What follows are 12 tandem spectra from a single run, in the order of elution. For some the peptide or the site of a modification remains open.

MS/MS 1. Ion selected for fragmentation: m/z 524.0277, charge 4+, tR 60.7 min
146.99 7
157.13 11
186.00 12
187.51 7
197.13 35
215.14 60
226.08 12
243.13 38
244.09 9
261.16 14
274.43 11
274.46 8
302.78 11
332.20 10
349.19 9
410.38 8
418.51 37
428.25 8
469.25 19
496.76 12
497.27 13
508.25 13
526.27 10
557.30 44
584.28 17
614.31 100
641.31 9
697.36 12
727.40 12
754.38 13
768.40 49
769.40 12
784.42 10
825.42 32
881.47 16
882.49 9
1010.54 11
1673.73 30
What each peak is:
ion	m/z
y2 +NK	261.16
y3 +A	332.20
y4 +H	469.25
y5 +D	584.28
y6 +L	697.36
y6++	349.19
y7 +A	768.40
y9 +EI	1010.54
b3 +K(cam)LE	428.25
b5 +AD	614.31
b6 +I	727.40
y9-H2O++	496.76
Possible identities: {"K(cam)LEADINELEIALDHANK": 0.50, "(cam)-KLEADINELEIALDHANK": 0.20, "KLE(cam)ADINELEIALDHANK": 0.05}

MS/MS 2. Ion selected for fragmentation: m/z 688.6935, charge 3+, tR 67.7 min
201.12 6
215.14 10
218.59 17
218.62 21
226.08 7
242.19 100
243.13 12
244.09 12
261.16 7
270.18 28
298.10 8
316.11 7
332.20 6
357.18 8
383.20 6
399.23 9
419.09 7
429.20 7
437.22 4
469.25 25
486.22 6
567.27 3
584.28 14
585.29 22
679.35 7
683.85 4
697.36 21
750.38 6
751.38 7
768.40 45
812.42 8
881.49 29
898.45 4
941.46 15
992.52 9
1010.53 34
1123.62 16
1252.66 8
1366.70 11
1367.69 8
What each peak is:
ion	m/z
y2 +NK	261.16
y3 +A	332.20
y4 +H	469.25
y5 +D	584.28
y6 +L	697.36
y7 +A	768.40
y8 +I	881.49
y9 +E	1010.53
y10 +L	1123.62
y11 +E	1252.66
y12 +N	1366.70
y12++	683.85
b2 +(fo)-KL	270.18
b3 +E	399.23
b5 +AD	585.29
b7 +IN	812.42
b8 +E	941.46
y6-H2O	679.35
y7-NH3	751.38
y9-H2O	992.52
b5-H2O	567.27
a2	242.19
internal-LE-CO	215.14
internal-NE-H2O	226.08
internal-LE	243.13
internal-NE	244.09
internal-EAD-H2O	298.10
internal-EAD	316.11
internal-INE	357.18
internal-LEAD	429.20
internal-ALDH	437.22
internal-NELE	486.22
Possible identities: {"(fo)-KLEADINELEIALDHANK": 0.55, "K(fo)LEADINELEIALDHANK": 0.30}

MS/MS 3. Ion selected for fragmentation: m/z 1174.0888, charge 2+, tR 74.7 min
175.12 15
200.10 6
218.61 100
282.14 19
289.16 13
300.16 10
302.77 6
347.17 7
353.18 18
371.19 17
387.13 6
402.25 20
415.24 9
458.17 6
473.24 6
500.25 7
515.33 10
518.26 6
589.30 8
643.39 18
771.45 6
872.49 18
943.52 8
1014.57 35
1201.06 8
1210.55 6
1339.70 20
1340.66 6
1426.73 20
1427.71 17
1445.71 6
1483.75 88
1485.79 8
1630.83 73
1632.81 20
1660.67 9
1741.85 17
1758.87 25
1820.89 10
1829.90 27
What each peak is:
ion	m/z
y1 +R	175.12
y2 +N	289.16
y3 +L	402.25
y4 +L	515.33
y5 +Q	643.39
y6 +Q	771.45
y7 +T	872.49
y8 +A	943.52
y9 +A	1014.57
y12 +D(-h2o)LD	1339.70
y13 +S	1426.73
y14 +G	1483.75
y15 +F	1630.83
y16 +Q	1758.87
y17 +A	1829.90
b3 +EVA	300.16
b4 +A	371.19
b5 +F	518.26
b6 +A	589.30
y16-NH3	1741.85
b3-H2O	282.14
b4-H2O	353.18
b5-H2O	500.25
internal-AQ	200.10
internal-FAQ	347.17
Possible identities: {"EVAAFAQFGSD(-h2o)LDAATQQLLNR": 0.45, "EVAAFAQFGSDLD(-h2o)AATQQLLNR": 0.45}

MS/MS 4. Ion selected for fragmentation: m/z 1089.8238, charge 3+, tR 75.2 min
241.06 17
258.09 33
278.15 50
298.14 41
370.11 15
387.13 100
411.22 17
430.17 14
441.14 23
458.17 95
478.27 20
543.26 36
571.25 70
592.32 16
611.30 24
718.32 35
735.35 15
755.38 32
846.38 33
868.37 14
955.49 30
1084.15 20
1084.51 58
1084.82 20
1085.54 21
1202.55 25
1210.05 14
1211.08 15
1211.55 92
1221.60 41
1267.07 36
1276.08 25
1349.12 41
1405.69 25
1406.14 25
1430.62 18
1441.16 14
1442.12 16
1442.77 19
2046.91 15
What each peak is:
ion	m/z
y2 +MK	278.15
y4 +SI	478.27
y5 +N	592.32
y6 +Y	755.38
y8 +TV	955.49
y10 +HE	1221.60
y10++	611.30
y21++	1211.55
y23++ +FQ	1349.12
y25++ +AL	1441.16
b2 +C(cam)P	258.09
b3 +E	387.13
b4 +A	458.17
b5 +L	571.25
b6 +F	718.32
b7 +Q	846.38
y22-NH3++	1267.07
a4	430.17
a5	543.26
precursor-NH3+++	1084.15
internal-PEA	298.14
internal-ME(na)S	370.11
internal-PEAL	411.22
Possible identities: {"C(cam)PEALFQPSFLGMESC(cam)GIHETVYNSIMK with a sodium ion in place of a proton (+21.982 Da) (unlocalised)": 0.40}

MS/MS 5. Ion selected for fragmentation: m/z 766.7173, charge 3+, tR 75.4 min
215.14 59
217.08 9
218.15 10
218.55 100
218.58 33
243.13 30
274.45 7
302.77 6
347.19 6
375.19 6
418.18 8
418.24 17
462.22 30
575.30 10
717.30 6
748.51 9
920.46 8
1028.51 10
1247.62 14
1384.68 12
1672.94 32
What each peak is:
ion	m/z
y2 +AK	218.15
y3 +E	347.19
y4 +N(deam)	462.22
y5 +L	575.30
y11	1247.62
y12 +H	1384.68
y16++	920.46
y18++ +SE	1028.51
b2 +LE	243.13
a2	215.14
internal-ES	217.08
Possible identities: {"LESELQTLHSDLDELLN(deam)EAK": 0.90}
Molecular formula: C98H160N24O39 | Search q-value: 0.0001

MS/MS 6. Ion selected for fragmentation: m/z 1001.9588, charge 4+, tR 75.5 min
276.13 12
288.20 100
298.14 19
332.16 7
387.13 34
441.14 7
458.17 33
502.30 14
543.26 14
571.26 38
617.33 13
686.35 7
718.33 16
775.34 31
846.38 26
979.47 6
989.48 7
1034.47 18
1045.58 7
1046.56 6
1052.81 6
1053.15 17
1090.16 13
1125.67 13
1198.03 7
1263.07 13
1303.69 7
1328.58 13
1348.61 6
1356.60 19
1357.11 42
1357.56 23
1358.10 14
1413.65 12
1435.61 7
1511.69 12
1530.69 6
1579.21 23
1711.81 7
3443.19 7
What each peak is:
ion	m/z
y2 +IR	288.20
y4 +VD	502.30
y5 +D	617.33
y23++	1358.10
b3 +C(cam)PE	387.13
b4 +A	458.17
b5 +L	571.26
b6 +F	718.33
b7 +Q	846.38
a5	543.26
internal-FQ	276.13
internal-PEA	298.14
internal-PSF	332.16
internal-PEALFQ	686.35
Possible identities: {"C(cam)PEALFQPSFLGMESC(cam)GIHETVYN(deam)SIMKC(cam)DVDIR": 0.55, "C(cam)PEALFQPSFLGMESC(cam)GIHETVYNSIMKC(cam)DVDIR as its M+1 isotope": 0.20}

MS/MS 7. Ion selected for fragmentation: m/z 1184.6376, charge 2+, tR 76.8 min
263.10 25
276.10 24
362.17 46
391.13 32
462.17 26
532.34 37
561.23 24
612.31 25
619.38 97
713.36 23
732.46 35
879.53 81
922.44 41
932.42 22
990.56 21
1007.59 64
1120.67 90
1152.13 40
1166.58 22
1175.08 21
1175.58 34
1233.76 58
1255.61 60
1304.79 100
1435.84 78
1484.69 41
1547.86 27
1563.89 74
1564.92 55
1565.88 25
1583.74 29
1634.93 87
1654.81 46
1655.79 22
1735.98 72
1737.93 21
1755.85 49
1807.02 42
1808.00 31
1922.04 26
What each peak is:
ion	m/z
y5	532.34
y6 +S	619.38
y7 +I	732.46
y8 +F	879.53
y9 +Q	1007.59
y10 +L	1120.67
y11 +L	1233.76
y12 +A	1304.79
y13 +M	1435.84
y14 +Q	1563.89
y15 +A	1634.93
y16 +T	1735.98
y17 +A	1807.02
y18 +D	1922.04
b5	561.23
b9	932.42
y9-NH3	990.56
internal-M(ox)Q	276.10
internal-M(ox)QD	391.13
internal-AM(ox)QD	462.17
Possible identities: {"VAM(ox)QDATAQMALLQFISSGLKK as its M+1 isotope": 0.90}
Molecular formula: C103H175N27O32S2 | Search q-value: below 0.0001

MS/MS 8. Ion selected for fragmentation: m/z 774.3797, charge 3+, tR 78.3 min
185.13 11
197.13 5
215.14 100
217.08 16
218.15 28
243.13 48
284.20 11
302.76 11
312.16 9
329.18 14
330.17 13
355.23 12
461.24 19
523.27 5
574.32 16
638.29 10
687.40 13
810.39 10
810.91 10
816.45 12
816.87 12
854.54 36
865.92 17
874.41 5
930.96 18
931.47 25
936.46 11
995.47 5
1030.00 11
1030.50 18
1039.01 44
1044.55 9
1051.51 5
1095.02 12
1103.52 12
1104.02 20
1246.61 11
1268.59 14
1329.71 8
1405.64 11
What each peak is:
ion	m/z
y2 +AK	218.15
y4 +NE	461.24
y5 +L	574.32
y6 +L	687.40
y7 +E	816.45
y8 +D	931.47
y9 +L	1044.55
y11 +SD	1246.61
b2 +LE	243.13
b3 +S	330.17
b15++	874.41
b16++ +L	930.96
y3-H2O	329.18
b3-H2O	312.16
a2	215.14
internal-ES	217.08
Possible identities: {"LESELQTLHSDLDELLNEAK with an aluminium ion in place of three protons (+23.958 Da); the site is not settled": 0.90}

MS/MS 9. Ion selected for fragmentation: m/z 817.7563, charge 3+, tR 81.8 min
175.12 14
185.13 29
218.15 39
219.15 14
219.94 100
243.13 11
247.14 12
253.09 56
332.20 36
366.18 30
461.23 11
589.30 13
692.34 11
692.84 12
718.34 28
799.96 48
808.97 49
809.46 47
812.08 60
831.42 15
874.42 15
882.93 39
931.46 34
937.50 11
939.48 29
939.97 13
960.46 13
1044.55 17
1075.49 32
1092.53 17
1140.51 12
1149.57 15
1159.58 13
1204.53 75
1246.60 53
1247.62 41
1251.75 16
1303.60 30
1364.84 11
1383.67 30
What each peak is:
ion	m/z
y2 +AK	218.15
y4 +NE	461.23
y8	931.46
y9 +L	1044.55
y10 +D	1159.58
y11 +S	1246.60
y12 +H	1383.67
y12++	692.34
y19++	1092.53
b15++	882.93
b16++ +L	939.48
b8-H2O	937.50
b15-NH3++	874.42
precursor-NH3+++	812.08
y12++ iso1	692.84
Possible identities: {"(+26)-KLESELQTLHSDLDELLNEAK": 0.85}
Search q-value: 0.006

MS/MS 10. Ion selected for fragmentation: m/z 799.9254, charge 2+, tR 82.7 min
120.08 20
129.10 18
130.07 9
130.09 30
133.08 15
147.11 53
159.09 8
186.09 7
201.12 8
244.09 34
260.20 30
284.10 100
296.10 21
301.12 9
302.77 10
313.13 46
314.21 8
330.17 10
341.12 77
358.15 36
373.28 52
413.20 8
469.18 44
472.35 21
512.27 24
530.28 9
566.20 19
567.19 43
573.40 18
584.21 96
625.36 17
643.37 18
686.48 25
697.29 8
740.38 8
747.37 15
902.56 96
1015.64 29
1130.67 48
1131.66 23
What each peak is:
ion	m/z
y1 +K	147.11
y2 +I	260.20
y3 +L	373.28
y4 +V	472.35
y5 +T	573.40
y6 +L	686.48
y8 +TD	902.56
y9 +L	1015.64
y10 +D	1130.67
b2 +WN(-nh3)	284.10
b3 +G	341.12
b4 +Q	469.18
b5 +D	584.21
b6 +L	697.29
y1-H2O	129.10
y1-NH3	130.09
b5-H2O	566.20
b5-NH3	567.19
a3	313.13
internal-GQ	186.09
internal-TV	201.12
internal-QD	244.09
internal-GQD	301.12
internal-LTV	314.21
internal-DLT	330.17
W immonium	159.09
Possible identities: {"WN(-nh3)GQDLTDLTVLIK": 0.45, "WNGQ(-nh3)DLTDLTVLIK": 0.25}

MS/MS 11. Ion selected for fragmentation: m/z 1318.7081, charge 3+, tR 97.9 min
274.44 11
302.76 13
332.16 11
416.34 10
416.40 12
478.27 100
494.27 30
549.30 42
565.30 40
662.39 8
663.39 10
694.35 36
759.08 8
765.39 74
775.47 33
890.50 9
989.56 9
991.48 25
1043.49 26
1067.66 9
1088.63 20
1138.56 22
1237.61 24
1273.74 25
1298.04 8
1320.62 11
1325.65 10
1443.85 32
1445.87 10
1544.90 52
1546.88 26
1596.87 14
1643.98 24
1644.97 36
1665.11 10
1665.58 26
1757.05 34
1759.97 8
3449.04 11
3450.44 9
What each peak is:
ion	m/z
y4	478.27
y5 +A	549.30
y6 +L	662.39
y7 +L	775.47
y8 +D	890.50
y9 +V	989.56
y10 +V	1088.63
y11 +K(cam)	1273.74
y13 +GI	1443.85
y14 +T	1544.90
y15 +V	1643.98
y16 +L	1757.05
b5	494.27
b6 +A	565.30
b7 +E	694.35
b8 +A	765.39
b10 +PE	991.48
b11 +F	1138.56
b12 +V	1237.61
internal-APY	332.16
y15 iso1	1644.97
Possible identities: {"TAAIHAEAPEFVQM(ox)SVEQEILVTGIK(cam)VVDLLAPYAK": 0.90}
Molecular formula: C179H289N43O55S | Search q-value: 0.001

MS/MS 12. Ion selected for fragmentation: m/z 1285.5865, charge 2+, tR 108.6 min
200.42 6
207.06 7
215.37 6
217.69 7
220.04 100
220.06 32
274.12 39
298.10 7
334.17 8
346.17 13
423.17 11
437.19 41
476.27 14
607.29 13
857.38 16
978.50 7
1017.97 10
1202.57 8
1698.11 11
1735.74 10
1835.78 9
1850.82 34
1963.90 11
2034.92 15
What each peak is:
ion	m/z
y4	476.27
y10	978.50
y17	1850.82
y18 +L	1963.90
y19 +A	2034.92
y19++	1017.97
b2 +LC(cam)	274.12
b3 +Y	437.19
b5 +VA	607.29
b7 +LD(na)	857.38
b16	1835.78
internal-YVA	334.17
internal-C(cam)YV	423.17
Possible identities: {"LC(cam)YVALDFEQEMATAAASTSLEK with a sodium ion in place of a proton (+21.982 Da) (unlocalised)": 0.40}

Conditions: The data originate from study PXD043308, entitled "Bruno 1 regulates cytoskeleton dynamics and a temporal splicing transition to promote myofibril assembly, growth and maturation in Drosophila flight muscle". The sample analysed here came from Drosophila melanogaster. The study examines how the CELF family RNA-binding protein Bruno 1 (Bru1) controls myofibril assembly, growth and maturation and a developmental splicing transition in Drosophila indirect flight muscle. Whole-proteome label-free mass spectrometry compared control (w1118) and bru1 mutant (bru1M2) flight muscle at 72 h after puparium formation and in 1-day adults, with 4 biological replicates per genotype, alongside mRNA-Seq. Sample conditions: material: flight muscle. The proteins underwent trypsin digestion. Instrument = Q Exactive HF; fragmentation = HCD.